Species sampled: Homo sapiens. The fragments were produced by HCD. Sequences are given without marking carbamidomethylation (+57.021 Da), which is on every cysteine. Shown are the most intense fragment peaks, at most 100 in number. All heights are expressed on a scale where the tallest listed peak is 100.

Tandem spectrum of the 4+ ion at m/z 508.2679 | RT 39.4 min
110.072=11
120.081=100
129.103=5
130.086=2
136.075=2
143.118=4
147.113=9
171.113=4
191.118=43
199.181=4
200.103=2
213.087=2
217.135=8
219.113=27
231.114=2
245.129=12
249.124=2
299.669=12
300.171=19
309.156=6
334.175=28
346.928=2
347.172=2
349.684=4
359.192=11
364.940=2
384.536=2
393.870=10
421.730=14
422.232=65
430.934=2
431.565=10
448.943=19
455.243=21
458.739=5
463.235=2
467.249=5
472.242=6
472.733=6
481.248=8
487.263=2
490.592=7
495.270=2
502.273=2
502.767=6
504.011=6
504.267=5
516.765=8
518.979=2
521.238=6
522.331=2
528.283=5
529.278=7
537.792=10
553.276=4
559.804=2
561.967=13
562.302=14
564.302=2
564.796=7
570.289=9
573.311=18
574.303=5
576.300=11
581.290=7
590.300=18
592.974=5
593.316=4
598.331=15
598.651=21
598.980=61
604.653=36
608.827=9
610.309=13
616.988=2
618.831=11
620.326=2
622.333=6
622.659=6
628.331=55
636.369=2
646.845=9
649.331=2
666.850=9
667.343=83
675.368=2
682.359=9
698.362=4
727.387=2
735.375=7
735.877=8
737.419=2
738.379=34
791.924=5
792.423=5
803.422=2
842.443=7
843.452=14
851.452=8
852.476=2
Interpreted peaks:
  147.113 y(1) +K
  359.192 y(3) +PD
  570.289 y(5) +PN
  667.343 y(6) +P
  334.175 y(6)++
  738.379 y(7) +A
  610.309 y(12)++
  666.850 y(13)++ +I
  735.375 y(14)++ +H
  490.592 y(14)+++
  791.924 y(15)++ +L
  528.283 y(15)+++
  842.443 y(16)++ +T
  561.967 y(16)+++
  421.730 y(16)++++
  604.653 y(17)+++ +Q
  628.331 y(18)+++ +A
  219.113 b(2) +FA
  347.172 b(3) +Q
  698.362 b(6) +TLH
  349.684 b(6)++
  590.300 b(11)++
  393.870 b(11)+++
  646.845 b(12)++ +L
  431.565 b(12)+++
  682.359 b(13)++ +A
  455.243 b(13)+++
  129.103 y(1)-H2O
  130.086 y(1)-NH3
  649.331 y(6)-H2O
  529.278 y(10)-H2O++
  581.290 b(11)-H2O++
  191.118 a(2)
  504.011 p-NH3++++
  143.118 int(IG-CO)
  171.113 int(IG)
  200.103 int(AQ)
  213.087 int(PD)
  309.156 int(PPN)
  521.238 int(PPNPD)
  110.072 H immonium
  120.081 F immonium
  504.267 p-NH3++++ iso1
  562.302 y(16)+++ iso1
  735.877 y(14)++ iso1
  792.423 y(15)++ iso1
Possible peptides: {"FAQTLHIGSSHLAPPNPDK": "confident, 99%"}
PTMs: none
Formula: C91H140N26O27
Theoretical neutral mass: 2029.0381 Da
From protein: Calcipressin-1 (RCAN1, P53805)
Protein's organism: Homo sapiens
Neutral mass: 2029.042 Da
Order not shown by the fragments: G8-H11, P15-N16, P17-D18